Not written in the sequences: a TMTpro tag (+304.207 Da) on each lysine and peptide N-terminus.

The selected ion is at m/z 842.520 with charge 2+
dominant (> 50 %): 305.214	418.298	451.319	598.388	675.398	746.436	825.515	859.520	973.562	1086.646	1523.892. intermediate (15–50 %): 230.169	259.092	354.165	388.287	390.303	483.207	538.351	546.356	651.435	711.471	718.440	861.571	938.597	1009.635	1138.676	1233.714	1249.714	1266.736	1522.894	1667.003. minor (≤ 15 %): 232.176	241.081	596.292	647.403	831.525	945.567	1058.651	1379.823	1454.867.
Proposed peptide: LQEALNLFK [secure]
Elemental formula: C66[13C]14H132N14[15N]4O20
Theoretical neutral mass: 1683.0216 Da
Cleavages seen: 8 of 8
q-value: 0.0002
Protein: Guanine nucleotide-binding protein G(s) subunit alpha isoforms XLas (Gnas, Q6R0H7)
Protein positions: 1005-1013
Protein's organism: Mus musculus
Observed mass: 1683.025 Da
Peak assignments:
  305.214 cleaved tag
  390.303 a(1)
  418.298 b(1)
  451.319 y(1)
  546.356 b(2)
  598.388 y(2)
  647.403 a(3)
  675.398 b(3)
  711.471 y(3)
  718.440 a(4)
  746.436 b(4)
  825.515 y(4)
  831.525 a(5)
  859.520 b(5)
  938.597 y(5)
  945.567 a(6)
  973.562 b(6)
  1009.635 y(6)
  1058.651 a(7)
  1086.646 b(7)
  1138.676 y(7)
  1233.714 b(8)
  1249.714 y(8)-NH3
  1266.736 y(8)

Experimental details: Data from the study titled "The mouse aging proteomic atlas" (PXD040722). Species: Mus musculus. Protease used: trypsin. Acquired on Orbitrap Fusion Lumos.